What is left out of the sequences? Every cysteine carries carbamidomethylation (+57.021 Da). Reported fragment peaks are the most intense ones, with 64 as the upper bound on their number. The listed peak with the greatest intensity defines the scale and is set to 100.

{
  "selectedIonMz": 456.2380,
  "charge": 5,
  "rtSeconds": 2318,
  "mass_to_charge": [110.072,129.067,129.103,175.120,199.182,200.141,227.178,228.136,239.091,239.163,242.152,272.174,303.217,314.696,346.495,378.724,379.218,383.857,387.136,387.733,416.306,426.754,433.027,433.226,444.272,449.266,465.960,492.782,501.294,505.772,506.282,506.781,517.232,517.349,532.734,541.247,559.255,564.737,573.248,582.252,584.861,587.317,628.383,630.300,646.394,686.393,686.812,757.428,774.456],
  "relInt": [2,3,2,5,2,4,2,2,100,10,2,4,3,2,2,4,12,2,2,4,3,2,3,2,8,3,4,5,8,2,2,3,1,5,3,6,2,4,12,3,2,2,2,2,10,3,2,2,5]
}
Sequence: EQM(+15.99)ELHHQNLNLQETLKR - very high, 99%
Monoisotopic mass: 2276.1332 Da | Cleavages seen: 9 of 17 | Protein match: Oxidized low-density lipoprotein receptor 1 (OLR1, P78380) | Protein positions: 119-136 | Organism: Homo sapiens | Observed mass: 2276.154 Da | Stretches of unproven order: E1-N9
Assigned peaks: {"imm(H)": 110.072, "y1": 175.120, "y3-NH3^2+": 200.141, "y2": 303.217, "y5-H2O^2+": 314.696, "y6-H2O^2+": 378.724, "y6-NH3^2+": 379.218, "b3-H2O": 387.136, "y6^2+": 387.733, "y3": 416.306, "y7^2+": 444.272, "y8-NH3^2+": 492.782, "y8^2+": 501.294, "internal HHQN": 517.232, "y4": 517.349, "b9-H2O^2+": 573.248, "b9^2+": 582.252, "y5-H2O": 628.383, "y5": 646.394, "b11-H2O^2+": 686.812, "y6-NH3": 757.428, "y6": 774.456}

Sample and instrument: Sample source (organism): Homo sapiens. Protease: trypsin. The method of fragmentation was HCD.